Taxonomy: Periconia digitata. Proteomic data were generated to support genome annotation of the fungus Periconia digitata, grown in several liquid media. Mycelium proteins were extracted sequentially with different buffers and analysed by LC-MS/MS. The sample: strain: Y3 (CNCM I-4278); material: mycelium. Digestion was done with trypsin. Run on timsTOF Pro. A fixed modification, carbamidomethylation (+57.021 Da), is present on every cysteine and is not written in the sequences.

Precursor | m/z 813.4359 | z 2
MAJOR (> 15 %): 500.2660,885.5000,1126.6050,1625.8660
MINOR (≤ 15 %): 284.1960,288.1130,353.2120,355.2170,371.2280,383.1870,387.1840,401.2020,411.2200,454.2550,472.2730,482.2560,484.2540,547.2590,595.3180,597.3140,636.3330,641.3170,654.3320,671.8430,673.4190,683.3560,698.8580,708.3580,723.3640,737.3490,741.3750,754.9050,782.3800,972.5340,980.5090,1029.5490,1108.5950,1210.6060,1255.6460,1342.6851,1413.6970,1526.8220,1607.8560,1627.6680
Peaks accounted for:
y7 673.4190
y9 885.5000
y10 972.5340
y11 1029.5490
y12 1126.6050
y13 1255.6460
y14 1342.6851
y14(2+) 671.8430
y15 1413.6970
y16 1526.8220
b3 284.1960
b4 371.2280
b5 500.2660
b6 597.3140
b8 741.3750
b13 1210.6060
y12-18 1108.5950
y15-17(2+) 698.8580
y16-18(2+) 754.9050
b4-18 353.2120
b5-18 482.2560
b7-18 636.3330
b8-18 723.3640
a5 472.2730
p 1625.8660
internal LASE 401.2020
Leading candidate: VLASEPGSPDGTVAVVK (99%)
Chemical formula: C71H120N18O25; Mass error: -6.1 ppm; Intensity explained: 87%; Measured neutral mass: 1624.857 Da; Order not shown by the fragments: P9-D10, G11-V13, A14-K17